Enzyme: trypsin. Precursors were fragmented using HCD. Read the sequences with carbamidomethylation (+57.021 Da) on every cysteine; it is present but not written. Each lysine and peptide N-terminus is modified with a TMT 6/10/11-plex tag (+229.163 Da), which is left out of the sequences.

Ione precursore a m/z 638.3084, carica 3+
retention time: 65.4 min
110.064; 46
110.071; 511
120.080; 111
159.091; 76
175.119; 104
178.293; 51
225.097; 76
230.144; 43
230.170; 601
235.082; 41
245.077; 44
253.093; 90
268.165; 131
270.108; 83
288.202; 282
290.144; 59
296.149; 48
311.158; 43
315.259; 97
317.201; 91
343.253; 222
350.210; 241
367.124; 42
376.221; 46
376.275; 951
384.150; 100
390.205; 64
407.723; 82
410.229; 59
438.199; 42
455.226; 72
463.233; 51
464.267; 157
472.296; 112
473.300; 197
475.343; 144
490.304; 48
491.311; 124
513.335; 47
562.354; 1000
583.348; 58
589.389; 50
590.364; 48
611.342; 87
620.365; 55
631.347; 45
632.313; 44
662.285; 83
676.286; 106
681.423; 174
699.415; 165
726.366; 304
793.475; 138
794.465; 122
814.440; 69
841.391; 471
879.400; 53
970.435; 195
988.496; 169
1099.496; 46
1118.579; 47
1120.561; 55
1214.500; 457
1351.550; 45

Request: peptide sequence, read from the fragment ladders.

Precursor (3+) at m/z 638.3084: neutral mass 1911.903 Da.

y series from the C-terminal end, starting value H2O + H+ (19.018):
y1 376.275: +357.257 = K(+229.16)
y2 562.354: +186.079 = W
y3 699.415: +137.061 = H
y4 814.440: +115.025 = D
The gap from the last y ion to the whole peptide (MH+) is 1098.47, which corresponds to a stretch that the mass alone does not identify

b series (read from the N-terminus; start 1.007, a proton):
b1 317.201: +316.194 = S with the terminal +229.16
b2 464.267: +147.066 = F
b3 611.342: +147.075 = F
b4 726.366: +115.024 = D
b5 841.391: +115.025 = D
b6 970.435: +129.044 = E
b8 1214.500: +244.065 = a gap that may be D + E (this step gives no order)
b9 1351.550: +137.050 = H
From the end of the b ladder to the whole peptide (MH+, less water): 543.35 = a gap that may be K(+229.16) + W (this step gives no order)

The complement of y 814.440 lies 129.04 from b 970.435: E

SFFDDEEDHWK is the matched peptide, and its calculated mass is 1911.904 Da.

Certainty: firm
Annotated peaks: {"376.28": "y1", "562.35": "y2", "699.42": "y3", "350.21": "y3^2+", "814.44": "y4", "407.72": "y4^2+", "317.20": "b1", "464.27": "b2", "611.34": "b3", "726.37": "b4", "841.39": "b5", "970.44": "b6", "1214.50": "b8", "1351.55": "b9", "676.29": "b9^2+", "583.35": "a3", "225.10": "int(DH-CO)", "245.08": "int(DE)", "253.09": "int(DH)", "110.07": "immonium H", "120.08": "immonium F", "159.09": "immonium W", "230.17": "whole tag"}